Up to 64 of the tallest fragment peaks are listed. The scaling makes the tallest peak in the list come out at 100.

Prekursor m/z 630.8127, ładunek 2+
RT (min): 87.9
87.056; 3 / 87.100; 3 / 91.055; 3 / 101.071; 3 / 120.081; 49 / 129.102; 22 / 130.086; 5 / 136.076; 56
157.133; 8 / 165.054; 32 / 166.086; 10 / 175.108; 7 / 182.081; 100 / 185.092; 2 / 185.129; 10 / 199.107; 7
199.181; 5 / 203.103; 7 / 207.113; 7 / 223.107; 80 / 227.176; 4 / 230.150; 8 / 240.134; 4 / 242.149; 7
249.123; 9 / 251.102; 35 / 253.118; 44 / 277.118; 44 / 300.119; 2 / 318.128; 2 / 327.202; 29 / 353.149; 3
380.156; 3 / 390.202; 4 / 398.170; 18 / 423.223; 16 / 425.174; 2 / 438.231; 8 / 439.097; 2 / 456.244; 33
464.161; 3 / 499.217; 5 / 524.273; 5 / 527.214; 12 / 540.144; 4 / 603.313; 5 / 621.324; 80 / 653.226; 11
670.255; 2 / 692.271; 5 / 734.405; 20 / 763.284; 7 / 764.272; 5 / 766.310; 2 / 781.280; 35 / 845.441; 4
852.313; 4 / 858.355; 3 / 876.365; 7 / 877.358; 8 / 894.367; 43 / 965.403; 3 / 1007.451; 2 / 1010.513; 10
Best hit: SYFEIPTKEF (99%)
Modified residues: none | Molecular formula: C61H85N11O18 | Calculated mass: 1259.6074 Da | Mass error: +2.7 ppm | Explained intensity: 54% | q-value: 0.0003 | From protein: Centrosomal protein of 170 kDa (CEP170, Q5SW79) | Taxon: Homo sapiens | Stretches of unproven order: S1-Y2, K8-E9
Labelled peaks: 120.081 is imm(F) | 136.076 is imm(Y) | 166.086 is y1 | 199.107 is int PT | 223.107 is a2 | 230.150 is int TK | 251.102 is b2 | 277.118 is y2-H2O | 327.202 is int PTK | 380.156 is b3-H2O | 390.202 is int FEI | 398.170 is b3 | 423.223 is y3 | 456.244 is int PTKE | 499.217 is a4 | 524.273 is y4 | 527.214 is b4 | 603.313 is y5-H2O | 621.324 is y5 | 734.405 is y6 | 845.441 is y7-H2O | 1010.513 is y8

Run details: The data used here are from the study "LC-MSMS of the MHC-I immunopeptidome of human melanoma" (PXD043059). Sample from Homo sapiens. Recorded for this sample: extract: MHC class I immunoprecipitated peptides. No protease was added before measurement. The peptides were measured on orbitrap.